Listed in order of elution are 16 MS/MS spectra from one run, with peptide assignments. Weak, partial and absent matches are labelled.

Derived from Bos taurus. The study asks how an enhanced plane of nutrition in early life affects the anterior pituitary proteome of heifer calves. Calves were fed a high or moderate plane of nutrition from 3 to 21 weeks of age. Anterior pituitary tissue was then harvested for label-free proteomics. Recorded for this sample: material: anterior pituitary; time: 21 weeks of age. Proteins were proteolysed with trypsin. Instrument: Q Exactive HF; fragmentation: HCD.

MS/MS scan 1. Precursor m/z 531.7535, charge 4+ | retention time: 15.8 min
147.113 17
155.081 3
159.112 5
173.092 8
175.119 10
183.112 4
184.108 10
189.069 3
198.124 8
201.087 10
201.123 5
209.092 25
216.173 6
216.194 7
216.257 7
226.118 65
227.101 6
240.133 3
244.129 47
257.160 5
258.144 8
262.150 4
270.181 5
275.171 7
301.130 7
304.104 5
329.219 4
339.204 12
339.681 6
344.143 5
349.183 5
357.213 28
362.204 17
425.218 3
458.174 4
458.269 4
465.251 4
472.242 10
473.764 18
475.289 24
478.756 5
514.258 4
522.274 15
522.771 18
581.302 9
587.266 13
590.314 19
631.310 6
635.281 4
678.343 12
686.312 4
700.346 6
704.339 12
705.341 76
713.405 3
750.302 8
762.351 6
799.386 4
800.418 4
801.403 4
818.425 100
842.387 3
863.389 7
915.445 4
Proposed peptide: MGAEEAKPPEGK(+57.02)GEWAHSR
Chance of being right: 0.15
Close rivals: MGAEEAKPPEGKGEWAH(+57.02)SR (prob. 0.10); MGAEEAKPPE(+57.02)GKGEWAHSR (prob. 0.05)
Localization is not certain.
Measured neutral mass: 2122.985 Da
Peak assignments for the first candidate: 704.34 -> y12++ | 175.12 -> y1+ | 863.39 -> b16++ | 514.26 -> y8++ | 262.15 -> y2+ | 189.07 -> b2+ | 842.39 -> y7+

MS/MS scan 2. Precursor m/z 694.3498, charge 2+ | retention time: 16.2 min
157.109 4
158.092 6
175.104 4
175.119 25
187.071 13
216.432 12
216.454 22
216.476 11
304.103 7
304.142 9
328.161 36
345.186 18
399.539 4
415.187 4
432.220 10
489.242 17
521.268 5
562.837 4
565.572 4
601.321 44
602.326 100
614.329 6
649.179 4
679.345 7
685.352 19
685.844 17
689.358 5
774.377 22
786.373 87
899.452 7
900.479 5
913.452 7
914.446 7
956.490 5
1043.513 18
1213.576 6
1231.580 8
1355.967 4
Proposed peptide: GETGLRGDIGSP(+15.99)GR
Chance of being right: 0.75
Measured neutral mass: 1386.685 Da
Peak assignments: 602.33 -> y6+ | 786.37 -> b8+ | 601.32 -> y12++ | 328.16 -> y3-NH3+ | 175.12 -> y1+ | 774.38 -> y8+ | 685.35 -> parent-H2O++ | 345.19 -> y3+ | 1043.51 -> b11+ | 685.84 -> parent-NH3++ | 489.24 -> y5+ | 187.07 -> b2+ | 432.22 -> y4+ | 899.45 -> b9+ | 913.45 -> y9-NH3+ | 158.09 -> y1-NH3+ | 614.33 -> b6+ | 1213.58 -> b13+ | 956.49 -> b10+ | 415.19 -> y4-NH3+ | 157.11 -> y1-H2O+

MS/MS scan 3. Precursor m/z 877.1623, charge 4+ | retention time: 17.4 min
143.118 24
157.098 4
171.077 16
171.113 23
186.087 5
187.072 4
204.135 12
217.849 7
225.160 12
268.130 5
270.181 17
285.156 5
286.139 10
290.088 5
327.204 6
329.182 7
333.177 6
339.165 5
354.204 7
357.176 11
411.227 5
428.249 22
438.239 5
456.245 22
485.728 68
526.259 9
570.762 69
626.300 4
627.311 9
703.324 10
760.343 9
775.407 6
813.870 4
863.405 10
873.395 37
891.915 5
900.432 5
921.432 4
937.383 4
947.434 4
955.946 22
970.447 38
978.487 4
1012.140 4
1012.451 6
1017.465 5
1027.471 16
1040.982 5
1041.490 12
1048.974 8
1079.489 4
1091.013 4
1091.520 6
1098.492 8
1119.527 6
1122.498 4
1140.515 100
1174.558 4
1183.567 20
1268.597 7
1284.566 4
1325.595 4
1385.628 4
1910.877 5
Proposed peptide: GLVGEP(+15.99)GP(+15.99)AGSKGESGNKGEP(+15.99)GAVGQP(+15.99)GPP(+15.99)GPSGEEGK
Chance of being right: 0.30
Measured neutral mass: 3504.620 Da
Peak assignments: 1140.52 -> y12+ | 570.76 -> y12++ | 485.73 -> y10++ | 970.45 -> y10+ | 873.40 -> y9+ | 143.12 -> a2+ | 171.11 -> b2+ | 428.25 -> a5+ | 456.25 -> b5+ | 1183.57 -> b26++ | 270.18 -> b3+ | 1027.47 -> y11+ | 171.08 -> internal P(+15.99)G | 204.14 -> y2+ | 1041.49 -> b23++ | 703.32 -> y7+ | 286.14 -> internal VGE | 526.26 -> internal P(+15.99)GAVGQ | 760.34 -> y8+ | 327.20 -> b4+ | 1119.53 -> b25++ | 333.18 -> y3+ | 186.09 -> internal GQ | 268.13 -> internal P(+15.99)GP | 438.24 -> b5-H2O+ | 285.16 -> internal VGQ | 1017.47 -> y33+++ | 626.30 -> b14-NH3++ | 187.07 -> internal GE | 1122.50 -> y12-H2O+ | 157.10 -> internal VG | 1079.49 -> y35+++ | 1174.56 -> b26-H2O++ | 1325.60 -> y14+

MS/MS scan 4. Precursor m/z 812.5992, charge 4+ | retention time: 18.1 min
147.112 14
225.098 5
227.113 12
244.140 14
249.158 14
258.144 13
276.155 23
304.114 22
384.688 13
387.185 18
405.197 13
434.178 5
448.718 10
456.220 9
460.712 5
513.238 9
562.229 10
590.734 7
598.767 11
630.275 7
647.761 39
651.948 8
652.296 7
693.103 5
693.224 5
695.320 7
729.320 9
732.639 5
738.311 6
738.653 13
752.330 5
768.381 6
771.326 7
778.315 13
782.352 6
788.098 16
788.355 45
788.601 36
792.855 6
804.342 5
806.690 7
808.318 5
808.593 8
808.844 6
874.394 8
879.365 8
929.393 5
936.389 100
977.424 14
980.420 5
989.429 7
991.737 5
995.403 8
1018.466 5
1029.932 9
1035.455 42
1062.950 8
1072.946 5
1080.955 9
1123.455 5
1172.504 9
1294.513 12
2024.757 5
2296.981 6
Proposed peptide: SRPDRSS(+79.97)QEGNPPLEEESHVGTGNSDEEK
Chance of being right: 0.60
Close rivals: SRPDRS(+79.97)SQEGNPPLEEESHVGTGNSDEEK (prob. 0.40)
Localization is not certain.
Measured neutral mass: 3246.368 Da
Peak assignments for the first candidate: 936.39 -> y9+ | 788.36 -> parent-H3PO4++++ 13C | 1035.46 -> y10+ | 647.76 -> b11++ | 788.60 -> parent-H3PO4++++ 13C2 | 276.16 -> y2+ | 387.19 -> y3-H2O+ | 788.10 -> parent-H3PO4++++ | 244.14 -> b2+ | 147.11 -> y1+ | 977.42 -> y18++ | 258.14 -> y2-H2O+ | 778.32 -> y7+ | 405.20 -> y3+ | 384.69 -> b7-H3PO4++ | 1294.51 -> b11+ | 227.11 -> b2-NH3+ | 598.77 -> b11-H3PO4++ | 562.23 -> b9++ | 448.72 -> b8-H3PO4++ | 1029.93 -> b18-NH3++ | 456.22 -> b4+ | 1172.50 -> y11+ | 513.24 -> b9-H3PO4++ | 879.37 -> y8+ | 590.73 -> b10++ | 695.32 -> internal PPLEEE | 630.28 -> y12++ | 771.33 -> b20+++ | 768.38 -> b7-H3PO4+ | 738.31 -> b19+++ | 225.10 -> internal SH | 1123.46 -> b9+

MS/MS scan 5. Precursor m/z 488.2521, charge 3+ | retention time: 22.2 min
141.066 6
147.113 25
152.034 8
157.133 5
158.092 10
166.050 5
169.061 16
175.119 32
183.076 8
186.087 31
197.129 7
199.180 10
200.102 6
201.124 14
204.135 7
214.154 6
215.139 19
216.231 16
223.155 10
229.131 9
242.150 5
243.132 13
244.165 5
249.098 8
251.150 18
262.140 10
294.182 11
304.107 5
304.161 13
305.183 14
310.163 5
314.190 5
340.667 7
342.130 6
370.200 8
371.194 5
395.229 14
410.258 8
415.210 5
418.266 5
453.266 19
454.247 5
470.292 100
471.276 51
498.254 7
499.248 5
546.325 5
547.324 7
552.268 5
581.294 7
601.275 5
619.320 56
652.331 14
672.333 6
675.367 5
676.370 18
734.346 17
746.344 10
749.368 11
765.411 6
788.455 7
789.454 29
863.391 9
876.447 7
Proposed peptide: AQ(-17.03)HLHQLAADTFK
Chance of being right: 0.30
Close rivals: AQHLHQ(-17.03)LAADTFK (prob. 0.05)
Localization is not certain.
Measured neutral mass: 1461.734 Da
Peak assignments for the first candidate: 147.11 -> y1+ | 395.23 -> y3+ | 652.33 -> y6+ | 294.18 -> y2+ | 183.08 -> b2+ | 581.29 -> y5+ | 876.45 -> y8-NH3+ | 340.67 -> b6-H2O++ | 765.41 -> y7+ | 166.05 -> b2-NH3+ | 552.27 -> b5-H2O+ | 415.21 -> b4-H2O+

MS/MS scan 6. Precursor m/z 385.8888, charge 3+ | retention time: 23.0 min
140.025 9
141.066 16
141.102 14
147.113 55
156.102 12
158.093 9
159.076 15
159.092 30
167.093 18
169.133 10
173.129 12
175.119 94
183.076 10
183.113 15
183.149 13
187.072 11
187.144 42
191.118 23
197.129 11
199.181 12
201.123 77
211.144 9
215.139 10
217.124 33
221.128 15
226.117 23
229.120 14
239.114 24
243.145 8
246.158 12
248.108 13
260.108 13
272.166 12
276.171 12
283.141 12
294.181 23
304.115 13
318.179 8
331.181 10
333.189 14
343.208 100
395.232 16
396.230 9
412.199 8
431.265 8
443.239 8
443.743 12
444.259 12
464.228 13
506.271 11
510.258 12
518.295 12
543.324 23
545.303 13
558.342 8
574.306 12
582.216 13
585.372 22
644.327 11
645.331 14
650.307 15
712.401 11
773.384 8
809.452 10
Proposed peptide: AFKPPPSLGNK
Chance of being right: 0.85
PTMs: none | Theoretical neutral mass: 1154.6448 Da | Matched intensity: 13% | Measured neutral mass: 1154.645 Da | Termini: one end was not made by the enzyme
Peak assignments: 147.11 -> y1+ | 191.12 -> a2+ | 518.30 -> y5+ | 444.26 -> b4+ | 712.40 -> y7+ | 809.45 -> y8+ | 396.23 -> y8-H2O++ | 243.15 -> y2-H2O+ | 318.18 -> y3+ | 431.27 -> y4+

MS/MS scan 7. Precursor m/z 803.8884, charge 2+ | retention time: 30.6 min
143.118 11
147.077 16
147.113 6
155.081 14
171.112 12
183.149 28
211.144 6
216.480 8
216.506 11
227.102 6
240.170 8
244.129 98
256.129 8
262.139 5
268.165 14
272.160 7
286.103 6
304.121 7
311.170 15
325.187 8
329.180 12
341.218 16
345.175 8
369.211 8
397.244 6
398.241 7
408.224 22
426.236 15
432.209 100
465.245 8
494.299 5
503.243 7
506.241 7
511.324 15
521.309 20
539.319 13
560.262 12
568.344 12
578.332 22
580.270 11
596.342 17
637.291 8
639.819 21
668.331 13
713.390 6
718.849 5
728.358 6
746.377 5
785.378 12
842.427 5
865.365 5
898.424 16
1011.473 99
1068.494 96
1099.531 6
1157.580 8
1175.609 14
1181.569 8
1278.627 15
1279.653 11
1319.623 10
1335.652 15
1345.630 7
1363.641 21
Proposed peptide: RTNEIVEEQYTPQ
Chance of being right: 0.99
PTMs: none | Theoretical neutral mass: 1605.7635 Da | Matched intensity: 18% | Measured neutral mass: 1605.762 Da | Termini: one end was not made by the enzyme
Peak assignments: 244.13 -> y2+ | 1363.64 -> b11+ | 147.08 -> y1+ | 1335.65 -> a11+ | 345.18 -> y3+ | 1345.63 -> b11-H2O+ | 227.10 -> y2-NH3+ | 713.39 -> b6+ | 1099.53 -> b9+ | 842.43 -> b7+

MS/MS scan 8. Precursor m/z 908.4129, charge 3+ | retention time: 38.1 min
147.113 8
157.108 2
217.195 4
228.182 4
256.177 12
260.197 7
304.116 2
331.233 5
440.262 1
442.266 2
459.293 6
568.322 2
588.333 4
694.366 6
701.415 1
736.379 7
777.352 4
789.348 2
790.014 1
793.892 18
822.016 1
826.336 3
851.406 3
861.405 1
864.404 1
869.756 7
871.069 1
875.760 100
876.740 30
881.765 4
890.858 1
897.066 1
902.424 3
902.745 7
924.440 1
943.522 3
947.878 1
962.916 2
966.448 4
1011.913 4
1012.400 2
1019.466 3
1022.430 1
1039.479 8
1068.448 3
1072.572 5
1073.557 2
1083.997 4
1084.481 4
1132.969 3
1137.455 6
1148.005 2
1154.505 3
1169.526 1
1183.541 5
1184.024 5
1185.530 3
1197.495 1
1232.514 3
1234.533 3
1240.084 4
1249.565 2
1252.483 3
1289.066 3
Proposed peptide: RVPSQGS(+79.97)TEDDRQDENQIEQALK
Chance of being right: 0.95
PTMs: phosphorylation on S7 | Theoretical neutral mass: 2722.2195 Da | Matched intensity: 77% | Measured neutral mass: 2722.217 Da
Peak assignments: 875.76 -> parent-H3PO4+++ | 793.89 -> y13++ | 256.18 -> b2+ | 1039.48 -> b10-H3PO4+ | 147.11 -> y1+ | 902.75 -> parent-NH3+++ | 736.38 -> y12++ | 260.20 -> y2+ | 459.29 -> y4+ | 1137.46 -> b10+ | 694.37 -> b7-H3PO4+ | 331.23 -> y3+ | 1072.57 -> y9+ | 1183.54 -> b21-H3PO4++ | 966.45 -> y16++ | 228.18 -> a2+ | 588.33 -> y5+ | 1011.91 -> b17++ | 1240.08 -> b22-H3PO4++ | 777.35 -> b14-H3PO4++ | 1084.00 -> b19-H3PO4++ | 1234.53 -> y21++ | 1232.51 -> b21++ | 826.34 -> b14++ | 1019.47 -> b18-H3PO4++ | 1068.45 -> b18++ | 1185.53 -> y21-H3PO4++ | 1252.48 -> b11+ | 1132.97 -> b19++ | 1289.07 -> b22++ | 851.41 -> y14++ | 1154.51 -> b11-H3PO4+ | 943.52 -> y8+ | 1148.01 -> b20-H3PO4++ | 962.92 -> b17-H3PO4++ | 568.32 -> b5+ | 442.27 -> y4-NH3+ | 440.26 -> b4+ | 890.86 -> b15++ | 701.42 -> y6+ | 947.88 -> b16++ | 1022.43 -> b9+

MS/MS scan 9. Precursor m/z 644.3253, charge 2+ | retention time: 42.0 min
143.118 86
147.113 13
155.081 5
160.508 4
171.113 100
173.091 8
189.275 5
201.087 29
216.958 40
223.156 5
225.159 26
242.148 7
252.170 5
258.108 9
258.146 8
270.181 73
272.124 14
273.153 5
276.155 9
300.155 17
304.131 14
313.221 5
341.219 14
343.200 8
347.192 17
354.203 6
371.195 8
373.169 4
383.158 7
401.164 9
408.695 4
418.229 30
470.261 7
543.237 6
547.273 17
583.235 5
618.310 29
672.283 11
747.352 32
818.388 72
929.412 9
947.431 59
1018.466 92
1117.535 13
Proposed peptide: GLVAEAEAEAAEK
Chance of being right: 0.99
PTMs: none | Theoretical neutral mass: 1286.6354 Da | Matched intensity: 82% | Measured neutral mass: 1286.636 Da | Termini: one end was not made by the enzyme
Peak assignments: 171.11 -> b2+ | 1018.47 -> y10+ | 143.12 -> a2+ | 270.18 -> b3+ | 818.39 -> y8+ | 947.43 -> y9+ | 747.35 -> y7+ | 418.23 -> y4+ | 618.31 -> y6+ | 201.09 -> internal AE | 347.19 -> y3+ | 300.16 -> internal VAE | 547.27 -> y5+ | 341.22 -> b4+ | 272.12 -> internal AEA | 147.11 -> y1+ | 1117.54 -> y11+ | 401.16 -> internal AEAE | 929.41 -> y9-H2O+ | 276.16 -> y2+ | 173.09 -> internal AE-CO | 258.15 -> y2-H2O+ | 371.20 -> internal VAEA | 470.26 -> b5+ | 313.22 -> a4+ | 252.17 -> b3-H2O+

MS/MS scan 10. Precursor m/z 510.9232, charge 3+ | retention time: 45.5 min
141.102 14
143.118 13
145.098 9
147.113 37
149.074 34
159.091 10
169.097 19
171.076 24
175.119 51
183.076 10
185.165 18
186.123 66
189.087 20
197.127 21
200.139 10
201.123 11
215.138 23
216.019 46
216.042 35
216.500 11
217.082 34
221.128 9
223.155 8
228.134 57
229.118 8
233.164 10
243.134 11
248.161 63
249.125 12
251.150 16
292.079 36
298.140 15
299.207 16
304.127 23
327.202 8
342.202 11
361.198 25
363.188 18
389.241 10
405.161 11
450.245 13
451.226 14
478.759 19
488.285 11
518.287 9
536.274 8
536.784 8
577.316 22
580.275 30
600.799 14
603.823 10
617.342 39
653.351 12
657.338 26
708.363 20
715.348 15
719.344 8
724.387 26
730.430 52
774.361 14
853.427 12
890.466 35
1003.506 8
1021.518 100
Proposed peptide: TDIEDFPRFPHR as its M+1 isotope
Chance of being right: 0.75
Measured neutral mass: 1529.748 Da (M+1 peak)
Peak assignments: 175.12 -> y1+ | 217.08 -> b2+ | 657.34 -> y10++ | 189.09 -> a2+ | 478.76 -> y7++ | 600.80 -> y9++ | 536.27 -> y8++

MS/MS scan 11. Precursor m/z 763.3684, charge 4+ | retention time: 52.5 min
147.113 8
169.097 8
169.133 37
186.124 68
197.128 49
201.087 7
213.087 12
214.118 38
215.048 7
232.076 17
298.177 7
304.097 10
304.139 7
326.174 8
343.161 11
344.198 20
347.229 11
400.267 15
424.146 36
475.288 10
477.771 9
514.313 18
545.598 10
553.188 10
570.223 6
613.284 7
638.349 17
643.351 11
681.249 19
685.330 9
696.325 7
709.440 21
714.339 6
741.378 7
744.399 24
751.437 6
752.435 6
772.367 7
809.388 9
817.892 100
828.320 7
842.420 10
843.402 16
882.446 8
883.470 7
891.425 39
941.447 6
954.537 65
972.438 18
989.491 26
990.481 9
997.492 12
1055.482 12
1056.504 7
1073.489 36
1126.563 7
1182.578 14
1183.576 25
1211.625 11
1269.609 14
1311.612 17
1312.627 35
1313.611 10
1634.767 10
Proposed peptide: AC(+57.02)KPDLSAETPVFPGN(-17.03)GDEQPLTENPRK
Chance of being right: 0.55
Close rivals: AC(+57.02)KPDLSAETPVFPGNGDEQ(-17.03)PLTENPRK (prob. 0.10)
Localization is not certain.
Measured neutral mass: 3049.444 Da
Peak assignments for the first candidate: 817.89 -> y15++ | 954.54 -> y8+ | 197.13 -> internal PV | 891.43 -> y16++ | 169.13 -> internal PV-CO | 1073.49 -> b10+ | 424.15 -> internal PGN(-17.03)GD | 989.49 -> y18++ | 1183.58 -> y22++ | 744.40 -> y6+ | 344.20 -> internal PVF | 972.44 -> b9+ | 514.31 -> y4+ | 232.08 -> b2+ | 843.40 -> b8+ | 400.27 -> y3+ | 1269.61 -> b12+ | 1055.48 -> b10-H2O+ | 213.09 -> internal PD | 1211.63 -> y10+ | 643.35 -> y5+ | 1634.77 -> y15+ | 553.19 -> internal PGN(-17.03)GDE | 545.60 -> y15+++ | 809.39 -> y15-NH3++ | 477.77 -> y8++ | 685.33 -> b6+ | 147.11 -> y1+ | 201.09 -> internal AE | 298.18 -> internal TPV | 613.28 -> internal PDLSAE | 772.37 -> b7+

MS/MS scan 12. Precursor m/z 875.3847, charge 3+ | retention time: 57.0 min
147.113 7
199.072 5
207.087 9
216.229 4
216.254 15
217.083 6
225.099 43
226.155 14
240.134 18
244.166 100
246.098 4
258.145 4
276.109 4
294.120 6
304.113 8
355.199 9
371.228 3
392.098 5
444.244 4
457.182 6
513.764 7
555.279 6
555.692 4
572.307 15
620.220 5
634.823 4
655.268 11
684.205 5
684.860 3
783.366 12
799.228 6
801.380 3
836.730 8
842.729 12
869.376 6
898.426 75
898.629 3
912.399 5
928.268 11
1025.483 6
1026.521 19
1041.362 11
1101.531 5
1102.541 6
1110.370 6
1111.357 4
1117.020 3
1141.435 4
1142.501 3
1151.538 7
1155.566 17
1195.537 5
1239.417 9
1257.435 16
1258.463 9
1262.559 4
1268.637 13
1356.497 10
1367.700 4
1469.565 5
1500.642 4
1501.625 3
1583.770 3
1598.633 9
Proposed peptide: HSS(+79.97)YEDELSEVLEKPNDQAEPK
Chance of being right: 0.95
PTMs: phosphorylation on S3 | Theoretical neutral mass: 2623.1327 Da | Matched intensity: 85% | Measured neutral mass: 2623.132 Da
Peak assignments: 244.17 -> y2+ | 898.43 -> y8+ | 225.10 -> b2+ | 1026.52 -> y9+ | 240.13 -> internal EK-H2O | 1155.57 -> y10+ | 1257.44 -> b10+ | 572.31 -> y5+ | 226.16 -> y2-H2O+ | 1268.64 -> y11+ | 842.73 -> parent-H3PO4+++ | 783.37 -> y7-H2O+ | 1041.36 -> b8+ | 928.27 -> b7+ | 655.27 -> internal PNDQAE | 1356.50 -> b11+ | 1598.63 -> b13+ | 207.09 -> b2-H2O+ | 355.20 -> y3-H2O+ | 1239.42 -> b10-H2O+ | 513.76 -> y9++ | 147.11 -> y1+ | 1151.54 -> y20-H3PO4++ | 1110.37 -> b9-H2O+ | 217.08 -> internal SE | 457.18 -> b4-H3PO4+ | 294.12 -> b3-H3PO4+ | 869.38 -> parent-H2O+++ | 555.28 -> y5-NH3+ | 799.23 -> b6+ | 199.07 -> internal SE-H2O | 1469.57 -> b12+ | 620.22 -> b10-H2O++ | 912.40 -> b15++ | 684.21 -> b5+ | 392.10 -> b3+ | 1500.64 -> b13-H3PO4+ | 258.15 -> internal EK | 634.82 -> y11++ | 555.69 -> b9-H2O++ | 1367.70 -> y12+ | 444.24 -> y4+ | 1117.02 -> y19++ | 1583.77 -> y14+ | 371.23 -> internal LEK | 801.38 -> y7+

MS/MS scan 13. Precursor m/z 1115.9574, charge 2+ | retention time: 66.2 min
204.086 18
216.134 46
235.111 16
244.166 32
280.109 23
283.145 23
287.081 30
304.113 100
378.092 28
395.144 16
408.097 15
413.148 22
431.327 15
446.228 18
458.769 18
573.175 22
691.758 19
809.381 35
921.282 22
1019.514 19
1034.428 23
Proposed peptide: YFSKPDAPIYQC(+57.02)MGC(+57.02)C(+57.02)FS
Chance of being right: 0.90
PTMs: carbamidomethylation on C12, carbamidomethylation on C15 and carbamidomethylation on C16 | Theoretical neutral mass: 2229.8992 Da | Matched intensity: 40% | Measured neutral mass: 2229.900 Da | Termini: one end was not made by the enzyme
Peak assignments: 809.38 -> b7+ | 378.09 -> internal GC(+57.02)C(+57.02) | 283.15 -> a2+ | 1034.43 -> y17++ | 921.28 -> y7+ | 573.18 -> y4+ | 413.15 -> y3+ | 1019.51 -> b9+ | 235.11 -> y2-H2O+ | 395.14 -> y3-H2O+

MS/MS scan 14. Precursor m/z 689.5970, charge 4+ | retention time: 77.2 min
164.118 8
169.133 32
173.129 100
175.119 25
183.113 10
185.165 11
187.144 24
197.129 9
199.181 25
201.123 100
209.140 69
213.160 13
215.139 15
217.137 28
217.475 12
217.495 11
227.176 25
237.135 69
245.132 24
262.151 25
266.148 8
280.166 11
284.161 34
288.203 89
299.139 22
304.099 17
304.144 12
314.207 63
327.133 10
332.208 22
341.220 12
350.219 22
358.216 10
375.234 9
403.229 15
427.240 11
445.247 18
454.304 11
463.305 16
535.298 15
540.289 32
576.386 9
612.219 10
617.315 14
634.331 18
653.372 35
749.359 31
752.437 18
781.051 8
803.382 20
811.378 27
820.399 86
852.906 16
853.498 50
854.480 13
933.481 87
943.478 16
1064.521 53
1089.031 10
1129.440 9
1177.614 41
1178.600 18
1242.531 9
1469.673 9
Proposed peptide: ISTLYYELGDHELSLSEVREC(+57.02)LK as its M+1 isotope
Chance of being right: 0.55
Measured neutral mass: 2754.359 Da (M+1 peak)
Peak assignments: 173.13 -> a2+ | 201.12 -> b2+ | 933.48 -> y7+ | 314.21 -> internal LSL | 284.16 -> b3-H2O+ | 445.25 -> y11+++ | 183.11 -> b2-H2O+ | 1089.03 -> y18++

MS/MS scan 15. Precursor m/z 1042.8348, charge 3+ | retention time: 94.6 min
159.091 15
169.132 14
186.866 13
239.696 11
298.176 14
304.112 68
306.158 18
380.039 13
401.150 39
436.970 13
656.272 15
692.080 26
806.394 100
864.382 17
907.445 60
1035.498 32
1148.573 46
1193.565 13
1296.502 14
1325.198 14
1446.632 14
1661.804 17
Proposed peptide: VASSSGNNFLSGSPASPMGDILQTPQFQMR as its M+2 isotope
Chance of being right: 0.60
Measured neutral mass: 3125.483 Da (M+2 peak)
Peak assignments: 806.39 -> y6+ | 907.45 -> y7+ | 1148.57 -> y9+ | 401.15 -> internal PMGD | 1035.50 -> y8+ | 306.16 -> y2+ | 1661.80 -> y14+ | 864.38 -> b9+ | 1446.63 -> b16-NH3+

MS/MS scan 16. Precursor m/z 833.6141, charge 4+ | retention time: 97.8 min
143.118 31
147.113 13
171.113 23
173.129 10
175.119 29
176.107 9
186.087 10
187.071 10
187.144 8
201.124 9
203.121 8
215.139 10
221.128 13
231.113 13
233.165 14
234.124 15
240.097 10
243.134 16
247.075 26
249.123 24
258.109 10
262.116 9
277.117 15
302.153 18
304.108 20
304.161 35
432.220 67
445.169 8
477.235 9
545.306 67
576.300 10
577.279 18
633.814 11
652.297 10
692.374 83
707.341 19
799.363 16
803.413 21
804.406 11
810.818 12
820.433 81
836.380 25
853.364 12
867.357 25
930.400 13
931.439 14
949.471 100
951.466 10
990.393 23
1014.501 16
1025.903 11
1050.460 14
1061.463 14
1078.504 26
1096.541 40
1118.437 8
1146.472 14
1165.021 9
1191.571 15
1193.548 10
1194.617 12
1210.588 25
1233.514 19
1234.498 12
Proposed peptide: FTLDC(+305.07)THPVEDGIMDAANFEQFLQER
Chance of being right: 0.80
Measured neutral mass: 3330.427 Da
Peak assignments: 949.47 -> y7+ | 692.37 -> y5+ | 820.43 -> y6+ | 545.31 -> y4+ | 432.22 -> y3+ | 1096.54 -> y8+ | 304.16 -> y2+ | 143.12 -> internal GI-CO | 175.12 -> y1+ | 247.08 -> internal MD | 1210.59 -> y9+ | 867.36 -> b13++ | 249.12 -> b2+ | 171.11 -> internal GI | 990.39 -> b15++ | 803.41 -> y6-NH3+ | 302.15 -> internal GIM | 277.12 -> internal FE | 234.12 -> internal NF-CO | 221.13 -> a2+ | 231.11 -> b2-H2O+ | 810.82 -> b12++ | 1025.90 -> b16++ | 215.14 -> internal TL | 240.10 -> internal EQ-H2O | 186.09 -> internal AN | 1193.55 -> y9-NH3+ | 258.11 -> internal EQ | 187.07 -> internal DA | 1165.02 -> y20-NH3++ | 262.12 -> internal NF | 477.24 -> b4+ | 187.14 -> internal TL-CO